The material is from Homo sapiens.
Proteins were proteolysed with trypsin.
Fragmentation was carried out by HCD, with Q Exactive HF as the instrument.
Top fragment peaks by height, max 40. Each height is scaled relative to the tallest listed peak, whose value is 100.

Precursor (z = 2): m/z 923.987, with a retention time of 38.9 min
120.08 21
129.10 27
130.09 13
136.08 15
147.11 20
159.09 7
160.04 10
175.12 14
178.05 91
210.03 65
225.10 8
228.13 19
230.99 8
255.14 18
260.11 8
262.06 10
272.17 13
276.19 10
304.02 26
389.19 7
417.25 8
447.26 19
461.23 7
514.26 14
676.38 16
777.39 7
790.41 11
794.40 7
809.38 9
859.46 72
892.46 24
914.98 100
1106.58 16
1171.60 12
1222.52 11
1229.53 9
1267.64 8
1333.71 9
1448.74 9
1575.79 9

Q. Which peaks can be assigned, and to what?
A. {"175.12": "y1 +R", "272.17": "y2 +P", "676.38": "y5 +IYQ", "892.46": "y7 +SE", "1106.58": "y9 +TI", "1333.71": "y11 +QV", "1448.74": "y12 +D", "859.46": "y14²⁺ +LR", "514.26": "b4", "1171.60": "b10", "1575.79": "b13 +IYQ", "255.14": "y2-NH3", "914.98": "p-H2O²⁺", "228.13": "int QV", "136.08": "imm(Y)"}

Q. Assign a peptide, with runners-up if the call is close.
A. ELRDQVTISEIYQPR (high, 99%)

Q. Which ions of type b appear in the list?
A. b4, b10 and b13.

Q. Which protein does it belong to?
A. NACHT, LRR and PYD domains-containing protein 4 (NLRP4, Q96MN2), residues 286 to 300.

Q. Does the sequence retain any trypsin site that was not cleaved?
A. 1, C-terminal to R3.

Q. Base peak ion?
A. m/z 914.98 corresponds to p-H2O²⁺, i.e. the whole peptide after loss of water.